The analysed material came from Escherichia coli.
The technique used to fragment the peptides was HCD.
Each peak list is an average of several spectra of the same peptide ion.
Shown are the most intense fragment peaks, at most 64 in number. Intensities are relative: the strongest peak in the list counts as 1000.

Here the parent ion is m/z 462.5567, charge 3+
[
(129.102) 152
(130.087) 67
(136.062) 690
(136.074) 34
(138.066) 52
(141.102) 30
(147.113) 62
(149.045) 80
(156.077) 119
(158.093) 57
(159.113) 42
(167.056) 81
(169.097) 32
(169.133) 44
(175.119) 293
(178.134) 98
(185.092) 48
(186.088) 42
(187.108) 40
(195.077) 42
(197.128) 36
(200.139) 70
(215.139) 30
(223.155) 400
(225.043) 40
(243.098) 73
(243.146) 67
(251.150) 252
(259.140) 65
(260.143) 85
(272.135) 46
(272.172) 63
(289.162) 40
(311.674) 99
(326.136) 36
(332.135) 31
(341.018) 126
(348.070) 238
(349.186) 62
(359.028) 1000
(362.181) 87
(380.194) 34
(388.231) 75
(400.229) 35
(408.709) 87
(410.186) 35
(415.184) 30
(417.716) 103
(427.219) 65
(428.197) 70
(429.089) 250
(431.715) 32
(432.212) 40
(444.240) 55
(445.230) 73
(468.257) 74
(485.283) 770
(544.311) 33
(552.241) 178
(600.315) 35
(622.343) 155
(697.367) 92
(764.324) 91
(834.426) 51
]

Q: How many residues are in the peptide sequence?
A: 12 residues in total.

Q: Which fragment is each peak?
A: 175.12 [y1 +R], 289.16 [y2 +N], 388.23 [y3 +V], 485.28 [y4 +P], 243.15 [y4++], 622.34 [y5 +H], 311.67 [y5++], 834.43 [y7 +PD], 417.72 [y7++], 251.15 [b2 +HI], 380.19 [b3 +E], 552.24 [b5 +GD], 764.32 [b7 +PD], 158.09 [y1-NH3], 272.14 [y2-NH3], 468.26 [y4-NH3], 408.71 [y7-H2O++], 362.18 [b3-H2O], 223.16 [a2], 415.18 [int(IEGD)]

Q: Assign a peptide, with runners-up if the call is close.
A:
* HIEGDPDHPVNR (99%)

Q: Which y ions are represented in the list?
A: y1, y2, y3, y4, y5 and y7.

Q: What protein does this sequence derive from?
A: Formate dehydrogenase-O major subunit (fdoG, P32176), residues 77 to 88.